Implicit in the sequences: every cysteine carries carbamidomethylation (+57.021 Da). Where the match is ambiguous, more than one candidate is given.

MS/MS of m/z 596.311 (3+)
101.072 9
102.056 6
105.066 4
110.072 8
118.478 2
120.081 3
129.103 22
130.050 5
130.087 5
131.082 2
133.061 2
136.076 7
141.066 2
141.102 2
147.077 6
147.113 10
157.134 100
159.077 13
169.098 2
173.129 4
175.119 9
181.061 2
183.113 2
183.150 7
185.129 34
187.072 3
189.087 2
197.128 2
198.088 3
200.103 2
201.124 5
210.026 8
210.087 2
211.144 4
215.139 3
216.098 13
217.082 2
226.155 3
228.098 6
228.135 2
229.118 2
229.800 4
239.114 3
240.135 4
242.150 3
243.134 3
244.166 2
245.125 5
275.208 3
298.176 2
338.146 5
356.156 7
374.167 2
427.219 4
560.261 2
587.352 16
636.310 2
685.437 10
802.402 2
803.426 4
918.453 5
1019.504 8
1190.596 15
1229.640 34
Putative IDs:
- ALGTSQPLTDSEPSQKK [very strong, 99%]
Calculated monoisotopic mass: 1785.9109 Da; Matched intensity: 67%; Cleavages seen: 9 of 16; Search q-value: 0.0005; Observed mass: 1785.911 Da
Fragment assignments: {"imm(Q)": 101.072, "imm(E)": 102.056, "y1-H2O": 129.103, "y1-NH3": 130.087, "GT-CO internal": 131.082, "GT-H2O internal": 141.066, "y1": 147.113, "a2": 157.134, "GT internal": 159.077, "PL-CO internal": 183.150, "b2": 185.129, "TS internal": 189.087, "LT-H2O internal": 197.128, "SQ-H2O internal": 198.088, "PL internal": 211.144, "LT internal": 215.139, "SQ internal": 216.098, "TD internal": 217.082, "b3": 242.150, "y2": 275.208, "GTSQ internal": 374.167, "PLTD internal": 427.219, "y5": 587.352, "y7": 803.426, "y8": 918.453, "y9": 1019.504, "y11": 1229.640}

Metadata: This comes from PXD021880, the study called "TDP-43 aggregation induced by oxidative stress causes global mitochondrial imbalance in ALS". Sample origin: Mus musculus. The proteins had been digested by trypsin. MS/MS acquired on Q Exactive HF. Fragment peaks have been charge-reduced to 1+ wherever their charge could be determined.